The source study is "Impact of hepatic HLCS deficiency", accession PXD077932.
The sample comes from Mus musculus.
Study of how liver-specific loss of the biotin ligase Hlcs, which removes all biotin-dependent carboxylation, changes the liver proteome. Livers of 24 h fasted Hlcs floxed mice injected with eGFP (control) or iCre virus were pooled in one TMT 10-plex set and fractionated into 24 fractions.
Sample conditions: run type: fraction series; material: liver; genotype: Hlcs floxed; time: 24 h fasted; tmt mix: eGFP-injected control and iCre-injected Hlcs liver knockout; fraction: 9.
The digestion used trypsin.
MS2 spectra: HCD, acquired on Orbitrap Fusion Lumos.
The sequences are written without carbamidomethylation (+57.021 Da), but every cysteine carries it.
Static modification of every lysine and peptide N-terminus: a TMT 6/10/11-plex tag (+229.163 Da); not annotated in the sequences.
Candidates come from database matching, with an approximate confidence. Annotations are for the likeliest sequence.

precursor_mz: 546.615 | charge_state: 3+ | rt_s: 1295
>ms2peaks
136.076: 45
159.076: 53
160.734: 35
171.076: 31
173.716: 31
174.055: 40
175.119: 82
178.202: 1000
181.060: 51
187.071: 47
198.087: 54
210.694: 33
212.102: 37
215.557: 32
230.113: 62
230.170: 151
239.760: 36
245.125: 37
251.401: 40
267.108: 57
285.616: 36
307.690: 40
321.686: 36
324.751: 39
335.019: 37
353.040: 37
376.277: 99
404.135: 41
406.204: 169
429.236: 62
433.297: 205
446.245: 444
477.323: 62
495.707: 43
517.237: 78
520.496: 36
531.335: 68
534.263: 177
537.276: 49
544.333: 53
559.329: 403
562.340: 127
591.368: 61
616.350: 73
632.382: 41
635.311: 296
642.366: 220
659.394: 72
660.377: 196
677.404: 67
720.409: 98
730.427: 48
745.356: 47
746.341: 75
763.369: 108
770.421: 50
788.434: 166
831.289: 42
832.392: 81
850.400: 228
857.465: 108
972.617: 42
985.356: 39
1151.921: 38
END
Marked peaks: 175.119 [y1 +R], 406.204 [y4 +GSS], 534.263 [y5 +Q], 635.311 [y6 +T], 763.369 [y7 +Q], 850.400 [y8 +S], 446.245 [b2 +SE], 559.329 [b3 +L], 660.377 [b4 +T], 788.434 [b5 +Q], 245.125 [y2-NH3], 517.237 [y5-NH3], 745.356 [y7-H2O], 746.341 [y7-NH3], 832.392 [y8-H2O], 642.366 [b4-H2O], 770.421 [b5-H2O], 857.465 [b6-H2O], 531.335 [a3], 632.382 [a4], 212.102 [internal TQ-H2O], 230.113 [internal TQ], 230.170 [intact tag]
Interpretation: SELTQSQTQGSSR
Estimated probability: 0.99
Also possible: none found
Calculated mass: 1636.8219 Da
Backbone bonds with an ion: 9 of 12
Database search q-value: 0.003
Source protein: Thyroid hormone receptor interactor 11 (Trip11, B2RY51)
Protein positions: 625-637
Stretches of unproven order: S1-E2, G10-S12